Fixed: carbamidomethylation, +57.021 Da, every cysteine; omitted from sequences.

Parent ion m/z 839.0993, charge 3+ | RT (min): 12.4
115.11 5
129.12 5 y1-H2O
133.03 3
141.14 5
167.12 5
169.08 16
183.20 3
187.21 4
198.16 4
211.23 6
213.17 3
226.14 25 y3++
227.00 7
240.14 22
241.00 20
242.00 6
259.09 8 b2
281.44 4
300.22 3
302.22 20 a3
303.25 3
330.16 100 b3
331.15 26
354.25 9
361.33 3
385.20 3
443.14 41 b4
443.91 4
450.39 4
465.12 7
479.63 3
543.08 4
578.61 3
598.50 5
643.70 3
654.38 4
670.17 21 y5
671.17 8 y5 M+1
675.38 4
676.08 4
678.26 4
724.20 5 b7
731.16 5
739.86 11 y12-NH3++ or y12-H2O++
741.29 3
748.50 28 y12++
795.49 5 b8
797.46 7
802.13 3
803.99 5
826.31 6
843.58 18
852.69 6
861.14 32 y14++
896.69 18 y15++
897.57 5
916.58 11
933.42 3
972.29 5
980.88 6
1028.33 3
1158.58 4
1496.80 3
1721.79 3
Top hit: [Acetyl]-TDALLPAAPQPLEKENDGYFRK (0.99)
Mods: acetylation on the N-terminus | Formula: C113H175N29O36 | Bond coverage: 8 of 21 | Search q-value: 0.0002 | Measured neutral mass: 2514.276 Da | Order not fixed by the main ion series: T1-D2, L5-A7, P9-Q10, P11-D17, G18-Y19, F20-K22

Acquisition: The peptides come from proteins digested with trypsin. Which instrument? Orbitrap Fusion Lumos. Fragments were measured at unit resolution, so match them within 0.5 m/z.